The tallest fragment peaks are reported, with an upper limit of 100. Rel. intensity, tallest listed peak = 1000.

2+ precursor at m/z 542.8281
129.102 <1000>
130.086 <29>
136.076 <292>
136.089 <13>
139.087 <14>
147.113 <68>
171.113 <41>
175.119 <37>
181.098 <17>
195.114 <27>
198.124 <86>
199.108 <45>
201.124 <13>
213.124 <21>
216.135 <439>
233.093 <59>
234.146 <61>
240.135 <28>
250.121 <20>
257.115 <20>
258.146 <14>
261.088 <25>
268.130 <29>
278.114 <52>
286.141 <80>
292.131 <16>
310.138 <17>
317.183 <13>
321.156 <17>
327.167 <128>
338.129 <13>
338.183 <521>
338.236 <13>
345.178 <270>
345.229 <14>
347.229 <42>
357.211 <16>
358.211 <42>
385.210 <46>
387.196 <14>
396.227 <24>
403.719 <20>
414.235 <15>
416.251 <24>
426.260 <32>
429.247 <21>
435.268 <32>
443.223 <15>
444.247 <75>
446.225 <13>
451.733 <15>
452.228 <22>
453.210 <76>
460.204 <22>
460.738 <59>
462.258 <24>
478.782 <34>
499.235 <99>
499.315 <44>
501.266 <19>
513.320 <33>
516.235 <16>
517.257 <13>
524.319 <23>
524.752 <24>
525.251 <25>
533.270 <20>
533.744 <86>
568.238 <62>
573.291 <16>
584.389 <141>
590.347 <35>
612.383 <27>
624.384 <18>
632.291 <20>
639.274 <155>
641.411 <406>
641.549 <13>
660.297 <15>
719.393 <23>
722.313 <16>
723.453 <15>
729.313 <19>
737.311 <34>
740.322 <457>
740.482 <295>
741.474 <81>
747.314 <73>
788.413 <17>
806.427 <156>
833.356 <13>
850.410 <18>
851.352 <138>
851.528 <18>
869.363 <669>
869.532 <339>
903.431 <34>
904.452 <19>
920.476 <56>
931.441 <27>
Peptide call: SKEVGPAIRK
Posterior probability: 0.99
PTMs: none; Calculated monoisotopic mass: 1083.6400 Da; Matched intensity: 45%; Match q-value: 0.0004; Organism: Methanococcus maripaludis
Peak annotations: y1-18 129.102, b2 216.135, y6 641.411, y8 869.532, y7 740.482, b3 345.178, y5 584.389, b3-18 327.167, b2-18 198.124, internal EVG 286.141, b4 444.247, y1 147.113, b2-17 199.108, y9^2+ 499.315, y8^2+ 435.268, y8-18^2+ 426.260, internal EVG-18 268.130, y1-17 130.086, a4 416.251, b5 501.266, y6-17 624.384, internal KEVG 414.235, y7-17 723.453, a3 317.183
Probably co-isolated: SKETADDYR [z=2] - y1 175.119, y2 338.183, b4 446.225, y3 453.210, y4 568.238, b6 632.291, y5 639.274, y6 740.322, b7 747.314, y7 869.363

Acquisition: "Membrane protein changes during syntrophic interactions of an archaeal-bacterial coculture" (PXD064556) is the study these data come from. Species in the dataset: Nitratidesulfovibrio vulgaris str. Hildenborough and Methanococcus maripaludis S2. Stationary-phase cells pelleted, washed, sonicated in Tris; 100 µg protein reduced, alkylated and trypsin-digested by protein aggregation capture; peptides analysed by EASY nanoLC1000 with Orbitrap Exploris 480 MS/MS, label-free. The sample: treatment: monoculture; material: whole cells; medium: CCMA medium, anaerobic, 37 °C; time: stationary phase. The sample was digested using trypsin. Precursors were fragmented using HCD; instrument: Orbitrap Exploris 480.